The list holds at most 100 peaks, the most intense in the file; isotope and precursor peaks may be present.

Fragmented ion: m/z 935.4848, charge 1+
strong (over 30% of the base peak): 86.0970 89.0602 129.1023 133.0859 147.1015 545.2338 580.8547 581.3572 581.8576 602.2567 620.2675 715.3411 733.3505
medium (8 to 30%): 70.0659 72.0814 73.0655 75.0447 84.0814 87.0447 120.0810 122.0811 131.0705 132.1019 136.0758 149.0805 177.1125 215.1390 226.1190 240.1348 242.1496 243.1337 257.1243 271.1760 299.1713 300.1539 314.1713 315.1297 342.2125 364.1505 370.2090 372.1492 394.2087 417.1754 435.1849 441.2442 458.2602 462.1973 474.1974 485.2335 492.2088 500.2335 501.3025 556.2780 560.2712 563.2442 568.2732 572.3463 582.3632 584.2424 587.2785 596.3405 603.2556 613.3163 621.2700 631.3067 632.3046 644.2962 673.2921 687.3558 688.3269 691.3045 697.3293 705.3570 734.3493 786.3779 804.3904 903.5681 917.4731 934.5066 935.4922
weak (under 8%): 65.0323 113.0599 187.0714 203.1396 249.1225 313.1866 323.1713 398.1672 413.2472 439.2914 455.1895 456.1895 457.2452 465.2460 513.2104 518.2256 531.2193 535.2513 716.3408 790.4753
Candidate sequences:
- TFDAGAGIAL | 99%
Modifications: none; Elemental formula: C42H66N10O14; Monoisotopic mass: 934.4760 Da; Precursor mass error: +1.6 ppm; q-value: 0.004; Protein match: Glyceraldehyde-3-phosphate dehydrogenase (GAPDH, P04406); Protein positions: 294-303; Species: Homo sapiens
What each peak is:
* 132.1019 = y1
* 203.1396 = y2
* 501.3025 = y6
* 572.3463 = y7
* 687.3558 = y8
* 249.1225 = b2
* 364.1505 = b3
* 435.1849 = b4
* 492.2088 = b5
* 563.2442 = b6
* 620.2675 = b7
* 733.3505 = b8
* 804.3904 = b9
* 474.1974 = b5-H2O
* 545.2338 = b6-H2O
* 602.2567 = b7-H2O
* 715.3411 = b8-H2O
* 786.3779 = b9-H2O
* 535.2513 = a6
* 705.3570 = a8
* 917.4731 = precursor-H2O
* 242.1496 = internal-AGI
* 257.1243 = internal-AGAG
* 299.1713 = internal-GAGI
* 313.1866 = internal-AGIA
* 315.1297 = internal-DAGA
* 86.0970 = imm(L/I)
* 120.0810 = imm(F)
* 603.2556 = b7-H2O M+1
* 621.2700 = b7 M+1
* 716.3408 = b8-H2O M+1
* 734.3493 = b8 M+1

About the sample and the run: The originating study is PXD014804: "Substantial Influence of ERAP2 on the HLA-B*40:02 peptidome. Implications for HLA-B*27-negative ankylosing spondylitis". The biological material was derived from Homo sapiens. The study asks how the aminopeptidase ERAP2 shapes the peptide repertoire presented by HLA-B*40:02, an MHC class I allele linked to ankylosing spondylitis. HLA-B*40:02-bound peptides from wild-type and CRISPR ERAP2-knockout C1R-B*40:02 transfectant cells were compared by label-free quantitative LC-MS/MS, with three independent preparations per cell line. Conditions of this sample: strain: HMy2.C1R transfected with HLA-B*40:02; material: B lymphoblastoid cells; extract: HLA class I-bound peptides (W6/32 immunoaffinity, acid elution). Protease: none. Instrument: Q Exactive, HCD.